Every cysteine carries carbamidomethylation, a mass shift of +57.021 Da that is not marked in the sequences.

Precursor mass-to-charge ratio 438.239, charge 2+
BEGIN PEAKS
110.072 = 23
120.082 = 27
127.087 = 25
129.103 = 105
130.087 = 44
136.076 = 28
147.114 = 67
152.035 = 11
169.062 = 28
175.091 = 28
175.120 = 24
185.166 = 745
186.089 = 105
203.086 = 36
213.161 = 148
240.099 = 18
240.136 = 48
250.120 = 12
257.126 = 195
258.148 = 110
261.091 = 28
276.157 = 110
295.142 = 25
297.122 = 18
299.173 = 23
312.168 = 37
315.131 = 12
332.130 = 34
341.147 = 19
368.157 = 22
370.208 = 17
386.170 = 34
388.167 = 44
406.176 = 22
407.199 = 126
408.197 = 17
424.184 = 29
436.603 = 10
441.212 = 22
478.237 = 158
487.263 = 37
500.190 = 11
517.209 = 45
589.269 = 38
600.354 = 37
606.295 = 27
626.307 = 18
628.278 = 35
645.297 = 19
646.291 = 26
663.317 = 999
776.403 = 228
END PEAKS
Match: VLGQAMEK
Confidence: confident
Molecular formula: C37H66N10O12S | Source protein: Lanosterol 14-alpha demethylase (CYP51A1, Q16850) | Location: 19-26 | Taxon: Homo sapiens | Stretches of unproven order: none
Peak annotations:
y1: 147.11
y2: 276.16
y3: 407.20
y4: 478.24
y5: 606.30
y6: 663.32
y7: 776.40
b2: 213.16
y1-H2O: 129.10
y1-NH3: 130.09
y2-H2O: 258.15
y5-NH3: 589.27
y5-NH3²⁺: 295.14
y6-NH3: 646.29
a2: 185.17
int AM-CO: 175.09
int GQ: 186.09
int AM: 203.09
int GQA: 257.13
int ME: 261.09
int LGQ: 299.17
int AME: 332.13
int LGQA: 370.21
int GQAM: 388.17

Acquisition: The sample analysed here came from Homo sapiens. Precursors were fragmented using HCD.